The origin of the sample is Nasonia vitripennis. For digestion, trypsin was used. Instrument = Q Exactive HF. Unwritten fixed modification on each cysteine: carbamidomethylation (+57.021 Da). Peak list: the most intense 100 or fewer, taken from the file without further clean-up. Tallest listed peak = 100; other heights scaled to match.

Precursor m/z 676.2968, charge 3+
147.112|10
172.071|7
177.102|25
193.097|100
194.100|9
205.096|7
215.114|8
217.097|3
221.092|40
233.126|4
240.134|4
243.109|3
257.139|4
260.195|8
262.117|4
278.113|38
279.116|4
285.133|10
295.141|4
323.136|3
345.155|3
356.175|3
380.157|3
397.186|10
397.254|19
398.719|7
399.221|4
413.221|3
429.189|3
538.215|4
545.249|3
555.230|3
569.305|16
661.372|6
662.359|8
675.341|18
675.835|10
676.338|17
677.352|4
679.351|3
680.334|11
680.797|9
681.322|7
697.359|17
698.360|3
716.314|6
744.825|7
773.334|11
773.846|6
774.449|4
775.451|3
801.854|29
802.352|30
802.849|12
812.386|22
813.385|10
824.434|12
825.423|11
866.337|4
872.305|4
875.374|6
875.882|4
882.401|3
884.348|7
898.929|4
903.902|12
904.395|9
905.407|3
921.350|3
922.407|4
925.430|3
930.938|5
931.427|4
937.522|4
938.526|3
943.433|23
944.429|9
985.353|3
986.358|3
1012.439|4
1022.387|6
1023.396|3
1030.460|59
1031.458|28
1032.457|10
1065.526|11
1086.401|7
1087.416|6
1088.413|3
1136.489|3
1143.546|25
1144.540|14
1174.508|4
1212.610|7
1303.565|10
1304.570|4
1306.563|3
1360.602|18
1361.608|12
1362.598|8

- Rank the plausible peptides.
  GYGFGGGAGCLSMDQGDHLK (99%)

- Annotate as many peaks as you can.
  y1 147.11, int GGG 172.07, int GF-CO 177.10, a2 193.10, a2 isotope 194.10, int GF 205.10, b2 221.09, int GGGA 243.11, y2 260.20, int GFG 262.12, b3 278.11, b3 isotope 279.12, y3 397.25, y5 569.31, y6-H2O 679.35, y6-NH3 680.33, y12++ 680.80, y6 697.36, y6 isotope 698.36, y13++ 716.31, y14++ 744.83, y15++ 773.33, y16++ 801.85, y16++ isotope 802.35, y16++ 2nd isotope 802.85, y7 812.39, y7 isotope 813.39, b10-H2O 866.34, y17++ 875.37, y17++ isotope 875.88, b10 884.35, y18++ 903.90, y18++ isotope 904.40, y8-H2O 925.43, y8 943.43, y8 isotope 944.43, y9-H2O 1012.44, y9 1030.46, y9 isotope 1031.46, y9 2nd isotope 1032.46, y10 1143.55, y11 1303.57, y11 isotope 1304.57, y12 1360.60, y12 isotope 1361.61

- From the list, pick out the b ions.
  b2, b3 and b10.

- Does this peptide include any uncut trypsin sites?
  There are none.

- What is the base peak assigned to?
  The ion a2 accounts for m/z 193.097: the first 2 residues (GY), charge 1+, minus CO.

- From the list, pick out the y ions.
  y1, y2, y3, y5, y6, y7, y8, y9, y10, y11, y12, y13, y14, y15, y16, y17 and y18.